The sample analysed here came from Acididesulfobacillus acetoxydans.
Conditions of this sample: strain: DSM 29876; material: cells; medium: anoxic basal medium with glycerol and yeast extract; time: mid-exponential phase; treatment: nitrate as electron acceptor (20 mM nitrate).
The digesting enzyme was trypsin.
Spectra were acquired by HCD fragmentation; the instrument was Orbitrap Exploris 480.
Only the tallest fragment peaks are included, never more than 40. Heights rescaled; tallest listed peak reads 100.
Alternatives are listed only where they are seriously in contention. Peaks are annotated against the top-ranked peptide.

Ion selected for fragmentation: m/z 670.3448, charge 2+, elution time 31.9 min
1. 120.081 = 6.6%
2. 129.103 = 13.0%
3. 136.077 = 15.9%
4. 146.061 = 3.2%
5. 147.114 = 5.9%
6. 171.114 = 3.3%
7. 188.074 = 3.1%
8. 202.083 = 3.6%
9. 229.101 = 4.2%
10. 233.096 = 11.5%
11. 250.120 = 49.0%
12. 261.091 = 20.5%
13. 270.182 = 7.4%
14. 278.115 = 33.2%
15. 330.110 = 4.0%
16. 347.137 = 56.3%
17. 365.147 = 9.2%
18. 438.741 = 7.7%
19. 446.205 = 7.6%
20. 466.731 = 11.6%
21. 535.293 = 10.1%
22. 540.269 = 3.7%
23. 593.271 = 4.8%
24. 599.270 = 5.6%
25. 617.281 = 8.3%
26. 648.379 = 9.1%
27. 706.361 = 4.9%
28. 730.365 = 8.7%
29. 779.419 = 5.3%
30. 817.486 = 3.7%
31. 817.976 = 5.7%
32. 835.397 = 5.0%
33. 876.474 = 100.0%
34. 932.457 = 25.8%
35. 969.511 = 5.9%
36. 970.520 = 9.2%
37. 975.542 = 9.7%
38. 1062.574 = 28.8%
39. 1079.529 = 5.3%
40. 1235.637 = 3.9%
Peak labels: 876.474: y8, 347.137: b3-H2O, 250.120: a2, 278.115: b2, 1062.574: y10, 261.091: b2-NH3, 136.077: immonium Y, 129.103: y1-H2O, 535.293: y5, 975.542: y9, 365.147: b3, 648.379: y6, 617.281: internal PMIGSM, 438.741: y8++, 446.205: b4-H2O, 147.114: y1, 779.419: y7, 229.101: internal PM, 171.114: internal IG
Best match: NYSVPMIGSMIK (99%)
Modified residues: none
Precursor mass error: +5.6 ppm
Explained intensity: 73%
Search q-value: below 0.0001
From protein: CoB--CoM heterodisulfide reductase 1 iron-sulfur subunit A (DEACI_0457, A0A8S0W1S7)
Position in protein: 581-592
Species: Acididesulfobacillus acetoxydans
Precursor neutral mass: 1338.675 Da
Residues the ladder does not order: N1-Y2, G8-I11
Likely interfering peptide: MEFPELTEMGR (2+), giving 593.271: y5, 706.361: y6, 835.397: y7, 932.457: y8, 1079.529: y9